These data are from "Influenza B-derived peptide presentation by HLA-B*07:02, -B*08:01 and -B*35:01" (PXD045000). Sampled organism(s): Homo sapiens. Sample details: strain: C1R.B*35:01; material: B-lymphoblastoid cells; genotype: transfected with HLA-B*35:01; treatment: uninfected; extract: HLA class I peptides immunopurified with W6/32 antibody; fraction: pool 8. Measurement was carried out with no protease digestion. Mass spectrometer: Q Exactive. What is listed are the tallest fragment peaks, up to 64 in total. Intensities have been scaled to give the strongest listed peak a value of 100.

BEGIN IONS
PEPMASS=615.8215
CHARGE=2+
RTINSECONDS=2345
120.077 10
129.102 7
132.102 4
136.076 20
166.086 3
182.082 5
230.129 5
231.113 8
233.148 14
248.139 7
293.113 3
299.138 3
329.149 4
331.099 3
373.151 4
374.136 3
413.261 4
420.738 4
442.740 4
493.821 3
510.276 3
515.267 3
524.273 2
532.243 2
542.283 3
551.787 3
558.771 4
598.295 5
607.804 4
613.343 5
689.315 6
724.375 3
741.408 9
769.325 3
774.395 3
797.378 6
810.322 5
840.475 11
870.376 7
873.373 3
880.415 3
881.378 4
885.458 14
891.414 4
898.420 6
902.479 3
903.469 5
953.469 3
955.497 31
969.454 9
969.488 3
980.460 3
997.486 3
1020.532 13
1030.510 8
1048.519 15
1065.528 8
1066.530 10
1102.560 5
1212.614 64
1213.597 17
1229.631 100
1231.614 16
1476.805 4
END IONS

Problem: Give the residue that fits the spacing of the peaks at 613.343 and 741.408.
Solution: The separation is 128.065, consistent with glutamine (Q) at residue mass 128.059.

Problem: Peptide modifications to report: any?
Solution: Nope.

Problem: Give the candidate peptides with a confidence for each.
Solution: QFDVQRKYF, probability 99%

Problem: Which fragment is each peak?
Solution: imm(Y) (136.076), y1 (166.086), a2 (248.139), y2 (329.149), b3-H2O (373.151), b3-NH3 (374.136), int(QRK) (413.261), y6(2+) (420.738), b7-H2O(2+) (442.740), b8-H2O(2+) (524.273), y8(2+) (551.787), y4 (613.343), y5-NH3 (724.375), y5 (741.408), b6 (774.395), y6 (840.475), b7-NH3 (885.458), b7 (902.479), y7 (955.497), b8-NH3 (1048.519), b8 (1065.528), b8+i (1066.530), y8 (1102.560)

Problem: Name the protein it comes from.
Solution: Nardilysin (NRDC, O43847), residues 275 to 283.